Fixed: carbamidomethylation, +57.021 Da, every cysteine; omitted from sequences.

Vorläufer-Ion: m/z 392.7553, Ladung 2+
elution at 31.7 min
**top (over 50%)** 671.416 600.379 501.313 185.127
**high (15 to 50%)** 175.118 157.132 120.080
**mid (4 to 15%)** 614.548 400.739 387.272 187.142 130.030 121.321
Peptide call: IAVNLVR
Assignment confidence: near certain
Alternative assignments: n/a
PTMs: none
Molecular formula: C35H65N11O9
Precursor mass error: -0.8 ppm
Explained intensity: 84%
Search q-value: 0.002
Protein: Uncharacterized protein R07G3.7 (R07G3.7, Q09424)
Explained peaks: 175.118 = y(1) +R, 387.272 = y(3) +LV, 501.313 = y(4) +N, 600.379 = y(5) +V, 671.416 = y(6) +A, 185.127 = b(2) +IA, 157.132 = a(2)

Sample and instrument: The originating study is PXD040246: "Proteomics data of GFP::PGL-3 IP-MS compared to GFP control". This sample is of Caenorhabditis elegans origin. Recorded for this sample: material: embryos; treatment: heat stress (26 °C); extract: GFP-Trap immunoprecipitation. Digest: trypsin. MS/MS on Orbitrap Exploris 480, fragmentation by HCD.